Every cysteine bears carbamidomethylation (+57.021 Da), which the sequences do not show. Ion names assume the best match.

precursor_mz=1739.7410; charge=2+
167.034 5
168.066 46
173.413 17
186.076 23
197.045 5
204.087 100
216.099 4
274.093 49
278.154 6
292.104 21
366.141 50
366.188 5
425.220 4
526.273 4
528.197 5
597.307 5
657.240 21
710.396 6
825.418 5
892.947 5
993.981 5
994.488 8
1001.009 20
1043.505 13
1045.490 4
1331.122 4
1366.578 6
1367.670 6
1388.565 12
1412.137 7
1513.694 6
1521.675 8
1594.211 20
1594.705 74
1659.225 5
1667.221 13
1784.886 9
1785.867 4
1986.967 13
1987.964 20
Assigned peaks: none
Putative peptide: no peptide assigned

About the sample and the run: Species: Homo sapiens. Conditions of this sample: extract: anti-MSLN affinity-purified shed MSLN, trypsin digest; fraction: fraction 3. Protease: trypsin. Data acquired on Orbitrap Fusion.